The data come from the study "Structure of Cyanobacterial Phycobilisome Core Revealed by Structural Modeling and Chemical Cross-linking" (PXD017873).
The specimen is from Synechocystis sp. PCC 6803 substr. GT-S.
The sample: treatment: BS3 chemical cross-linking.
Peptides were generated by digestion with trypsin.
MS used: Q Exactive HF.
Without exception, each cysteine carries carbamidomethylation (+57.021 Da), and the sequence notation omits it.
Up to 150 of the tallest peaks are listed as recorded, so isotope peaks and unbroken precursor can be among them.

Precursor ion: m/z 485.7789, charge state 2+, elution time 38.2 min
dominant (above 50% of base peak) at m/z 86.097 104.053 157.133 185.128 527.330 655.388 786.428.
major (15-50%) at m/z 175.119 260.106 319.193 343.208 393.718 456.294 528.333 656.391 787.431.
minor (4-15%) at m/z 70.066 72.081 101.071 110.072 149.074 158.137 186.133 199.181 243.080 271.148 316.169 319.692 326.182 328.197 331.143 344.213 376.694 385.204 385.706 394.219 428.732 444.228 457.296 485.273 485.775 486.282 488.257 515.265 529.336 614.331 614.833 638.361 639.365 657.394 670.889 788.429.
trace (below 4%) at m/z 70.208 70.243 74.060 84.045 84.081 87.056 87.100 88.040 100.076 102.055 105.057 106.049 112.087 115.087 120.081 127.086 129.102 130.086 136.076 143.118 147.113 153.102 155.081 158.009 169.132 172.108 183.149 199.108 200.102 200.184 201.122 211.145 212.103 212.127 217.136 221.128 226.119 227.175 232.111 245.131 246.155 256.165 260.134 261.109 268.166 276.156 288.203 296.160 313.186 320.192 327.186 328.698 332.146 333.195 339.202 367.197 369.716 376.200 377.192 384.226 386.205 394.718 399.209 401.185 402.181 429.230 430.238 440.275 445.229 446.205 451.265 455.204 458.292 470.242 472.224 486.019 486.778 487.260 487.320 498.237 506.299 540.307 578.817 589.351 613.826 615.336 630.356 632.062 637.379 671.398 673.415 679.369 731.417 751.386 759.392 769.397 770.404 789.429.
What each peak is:
| m/z | ion |
|---|---|
| 175.119 | y1 +R |
| 246.155 | y2 +A |
| 343.208 | y3 +P |
| 456.294 | y4 +L |
| 527.330 | y5 +A |
| 655.388 | y6 +Q |
| 328.197 | y6++ |
| 786.428 | y7 +M |
| 393.718 | y7++ |
| 185.128 | b2 +AI |
| 316.169 | b3 +M |
| 444.228 | b4 +Q |
| 515.265 | b5 +A |
| 326.182 | y3-NH3 |
| 638.361 | y6-NH3 |
| 769.397 | y7-NH3 |
| 385.204 | y7-NH3++ |
| 498.237 | b5-NH3 |
| 157.133 | a2 |
| 485.775 | precursor++ |
| 172.108 | internal QA-CO |
| 183.149 | internal LP-CO |
| 200.102 | internal QA |
| 211.145 | internal LP |
| 217.136 | internal IM-CO |
| 232.111 | internal MQ-CO |
| 245.131 | internal IM |
| 260.106 | internal MQ |
| 313.186 | internal QAL |
| 331.143 | internal MQA |
| 70.066 | imm P |
| 84.045 | imm Q-NH3 |
| 86.097 | imm L/I |
| 101.071 | imm Q |
| 104.053 | imm M |
| 112.087 | imm R-NH3 |
| 87.100 | imm L/I isotope |
| 105.057 | imm M isotope |
| 158.137 | a2 isotope |
| 186.133 | b2 isotope |
| 261.109 | internal MQ isotope |
| 327.186 | y3-NH3 isotope |
| 328.698 | y6++ isotope |
| 332.146 | internal MQA isotope |
| 344.213 | y3 isotope |
| 385.706 | y7-NH3++ isotope |
| 386.205 | y7-NH3++ 2nd isotope |
| 394.219 | y7++ isotope |
| 394.718 | y7++ 2nd isotope |
| 445.229 | b4 isotope |
| 457.296 | y4 isotope |
| 528.333 | y5 isotope |
| 529.336 | y5 2nd isotope |
| 639.365 | y6-NH3 isotope |
| 656.391 | y6 isotope |
| 657.394 | y6 2nd isotope |
| 770.404 | y7-NH3 isotope |
| 787.431 | y7 isotope |
| 788.429 | y7 2nd isotope |
| 789.429 | y7 3rd isotope |
Leading candidate: AIMQALPAR
How sure: confident, 99%
Other contenders: n/a
Calculated monoisotopic mass: 969.5430 Da | Backbone bonds with an ion: 7 of 8 | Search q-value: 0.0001 | Protein: Polyribonucleotide nucleotidyltransferase (pnp, P72659) | Protein's organism: Synechocystis sp. | Observed mass: 969.543 Da | Residues whose order the peaks leave open: A1-I2